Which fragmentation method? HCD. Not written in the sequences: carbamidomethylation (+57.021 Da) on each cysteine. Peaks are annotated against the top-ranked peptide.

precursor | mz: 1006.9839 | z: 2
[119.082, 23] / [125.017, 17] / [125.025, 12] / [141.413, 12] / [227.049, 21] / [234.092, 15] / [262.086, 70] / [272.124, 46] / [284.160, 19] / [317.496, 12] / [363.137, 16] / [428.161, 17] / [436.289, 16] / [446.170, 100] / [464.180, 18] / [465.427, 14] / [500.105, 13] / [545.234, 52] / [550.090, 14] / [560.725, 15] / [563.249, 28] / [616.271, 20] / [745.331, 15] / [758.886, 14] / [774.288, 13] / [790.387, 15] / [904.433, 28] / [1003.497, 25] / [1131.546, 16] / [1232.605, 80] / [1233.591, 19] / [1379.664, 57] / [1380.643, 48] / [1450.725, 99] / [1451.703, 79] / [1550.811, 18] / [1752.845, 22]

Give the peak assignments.
- y(8), 790.387
- y(9) +N, 904.433
- y(10) +V, 1003.497
- y(11) +Q, 1131.546
- y(12) +T, 1232.605
- y(13) +F, 1379.664
- y(14) +A, 1450.725
- b(2) +TC, 262.086
- b(3) +T, 363.137
- b(4) +T, 464.180
- b(5) +V, 563.249
- b(4)-18, 446.170
- b(5)-18, 545.234
- b(6)-18, 616.271
- a(2), 234.092

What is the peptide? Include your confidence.
TCTTVAFTQVNSEDKGALA, probability 0.99

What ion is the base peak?
Peak m/z 446.170 -> b(4)-18: the first 4 residues (TCTT), charge 1+ after loss of water.

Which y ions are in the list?
y8, y9, y10, y11, y12, y13 and y14.

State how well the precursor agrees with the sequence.
A theoretical m/z of 1006.9833 puts the error at +0.6 ppm.

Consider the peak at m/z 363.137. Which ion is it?
The signal at m/z 363.137 is annotated b(3): the first 3 residues (TCT), charge 1+.